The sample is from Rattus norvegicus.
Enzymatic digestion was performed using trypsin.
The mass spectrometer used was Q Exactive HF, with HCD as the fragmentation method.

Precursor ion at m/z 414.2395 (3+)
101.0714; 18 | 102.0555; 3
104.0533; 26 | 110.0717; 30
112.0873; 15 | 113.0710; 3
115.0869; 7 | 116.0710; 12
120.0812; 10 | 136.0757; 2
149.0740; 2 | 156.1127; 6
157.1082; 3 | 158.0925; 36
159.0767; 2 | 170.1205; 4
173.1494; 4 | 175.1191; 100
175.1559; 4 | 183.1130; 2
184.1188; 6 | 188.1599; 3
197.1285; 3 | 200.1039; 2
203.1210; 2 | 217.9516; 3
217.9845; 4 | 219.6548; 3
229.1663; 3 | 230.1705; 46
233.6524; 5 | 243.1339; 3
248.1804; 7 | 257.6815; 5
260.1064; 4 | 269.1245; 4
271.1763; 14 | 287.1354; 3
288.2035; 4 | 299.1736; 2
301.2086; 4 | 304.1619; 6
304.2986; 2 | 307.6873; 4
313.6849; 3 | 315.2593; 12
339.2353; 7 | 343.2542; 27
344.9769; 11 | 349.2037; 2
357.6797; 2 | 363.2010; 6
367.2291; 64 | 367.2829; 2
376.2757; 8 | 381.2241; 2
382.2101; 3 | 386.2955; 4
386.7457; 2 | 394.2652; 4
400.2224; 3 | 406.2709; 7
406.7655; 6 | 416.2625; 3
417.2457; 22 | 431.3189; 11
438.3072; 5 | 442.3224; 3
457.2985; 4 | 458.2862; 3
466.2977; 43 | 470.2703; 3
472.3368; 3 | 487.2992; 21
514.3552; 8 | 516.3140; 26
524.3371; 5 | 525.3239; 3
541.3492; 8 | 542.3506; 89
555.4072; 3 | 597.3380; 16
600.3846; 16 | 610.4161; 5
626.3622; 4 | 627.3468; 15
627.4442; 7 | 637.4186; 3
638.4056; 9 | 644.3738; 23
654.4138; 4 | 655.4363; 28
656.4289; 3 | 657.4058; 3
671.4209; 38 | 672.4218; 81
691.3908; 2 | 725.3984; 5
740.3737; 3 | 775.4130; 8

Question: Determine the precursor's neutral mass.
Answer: Neutral mass: 1239.697 Da; formula: (m/z − 1.00728) × 3.

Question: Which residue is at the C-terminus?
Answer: Arginine (R).

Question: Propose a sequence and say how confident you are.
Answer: [TMT6plex]-HVMQVLER
Confidence: firm, 99%
Next best: none

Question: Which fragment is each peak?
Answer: 175.1191 = y1 +R | 304.1619 = y2 +E | 417.2457 = y3 +L | 516.3140 = y4 +V | 644.3738 = y5 +Q | 775.4130 = y6 +M | 367.2291 = b1 +[TMT6plex]-H | 184.1188 = b1^2 | 466.2977 = b2 +V | 233.6524 = b2^2 | 597.3380 = b3 +M | 299.1736 = b3^2 | 725.3984 = b4 +Q | 363.2010 = b4^2 | 157.1082 = y1-H2O | 158.0925 = y1-NH3 | 287.1354 = y2-NH3 | 400.2224 = y3-NH3 | 626.3622 = y5-H2O | 627.3468 = y5-NH3 | 313.6849 = y5-H2O^2 | 339.2353 = a1 | 438.3072 = a2 | 243.1339 = LE internal | 260.1064 = MQ internal | 101.0714 = Q immonium | 102.0555 = E immonium | 104.0533 = M immonium | 110.0717 = H immonium | 112.0873 = R-NH3 immonium | 230.1705 = intact tag

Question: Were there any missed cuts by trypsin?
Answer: None were missed.

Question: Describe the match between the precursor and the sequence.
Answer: We calculate m/z 414.2393, so the error is +0.5 ppm.

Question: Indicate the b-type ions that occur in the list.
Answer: b1, b2, b3 and b4.

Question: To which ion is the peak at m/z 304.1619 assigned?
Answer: The annotation at m/z 304.1619 is y2, which stands for the last 2 residues (ER), charge 1+.